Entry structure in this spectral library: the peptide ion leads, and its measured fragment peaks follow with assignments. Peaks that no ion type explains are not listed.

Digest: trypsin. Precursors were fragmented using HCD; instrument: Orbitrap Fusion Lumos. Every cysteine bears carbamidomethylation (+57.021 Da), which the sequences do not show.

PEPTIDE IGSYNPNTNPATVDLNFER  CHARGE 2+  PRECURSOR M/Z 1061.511
120.081 13 "imm F"
136.076 34 "imm Y"
175.119 25 "y1"
212.103 13 "internal-NP"
278.114 16 "internal-YN"
313.152 10 "internal-PNT"
422.168 13 "internal-GSYN"
427.195 16 "internal-NPNT"
490.231 12 "internal-DLNF"
518.227 15 "b5-NH3"
535.253 10 "b5"
565.275 9 "y4"
678.358 25 "y5"
785.388 8 "y14-H2O 2+"
785.885 11 "y14-NH3 2+"
793.385 28 "y6"
892.451 11 "y7"
993.501 18 "y8"
1064.530 9 "y9"
1161.591 100 "y10"
1275.632 25 "y11"
1376.683 15 "y12"
1587.777 37 "y14"
Match confidence: 99%

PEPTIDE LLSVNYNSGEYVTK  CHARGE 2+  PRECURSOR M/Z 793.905
129.102 77 "y1-H2O"
130.086 17 "y1-NH3"
136.076 100 "imm Y"
147.113 34 "y1"
199.181 54 "a2"
227.176 30 "b2"
248.161 19 "y2"
296.198 27 "b3-H2O"
314.208 16 "b3"
897.433 28 "y8"
1060.499 18 "y9"
1174.540 23 "y10"
Match confidence: 99%

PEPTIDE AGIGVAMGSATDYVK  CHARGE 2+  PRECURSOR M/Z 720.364
129.103 50 "y1-H2O"
130.087 11 "y1-NH3"
136.076 51 "imm Y"
143.118 19 "internal-GI-CO"
147.113 21 "y1"
157.098 11 "internal-GV"
171.113 15 "internal-GI"
228.135 33 "internal-GIG"
242.151 13 "b3"
246.182 11 "y2"
271.178 19 "a4"
299.173 59 "b4"
370.246 60 "a5"
398.241 17 "b5"
409.246 21 "y3"
441.284 17 "a6"
469.279 10 "b6"
524.274 12 "y4"
783.390 15 "y7"
840.412 86 "y8"
971.453 62 "y9"
1042.490 100 "y10"
1141.557 12 "y11"
1198.580 26 "y12"
Match confidence: 99%

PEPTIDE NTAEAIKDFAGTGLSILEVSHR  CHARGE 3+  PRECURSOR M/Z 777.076
120.081 8 "imm F"
175.119 16 "y1"
188.103 21 "a2"
198.088 9 "b2-H2O"
216.098 48 "b2"
287.136 8 "b3"
312.179 12 "y2"
370.707 10 "y6 2+"
399.211 30 "y3"
416.179 15 "b4"
427.250 9 "y7 2+"
470.766 20 "y8 2+"
487.216 20 "b5"
498.280 32 "y4"
555.818 8 "y10 2+"
600.300 18 "b6"
627.323 71 "y5"
629.808 22 "b13-H2O 2+"
638.813 9 "b13 2+"
729.867 23 "b15-H2O 2+"
738.872 11 "b15 2+"
740.406 100 "y6"
771.074 17 "precursor-H2O 3+"
771.407 27 "precursor-NH3 3+"
786.411 9 "b16-H2O 2+"
853.491 37 "y7"
865.466 16 "y16 2+"
922.009 11 "y17 2+"
940.522 82 "y8"
957.527 16 "y18 2+"
990.495 9 "b9"
1022.049 15 "y19 2+"
1053.607 9 "y9"
1057.567 25 "y20 2+"
1061.530 14 "b10"
1110.627 17 "y10"
1276.618 13 "b13"
Match confidence: 99%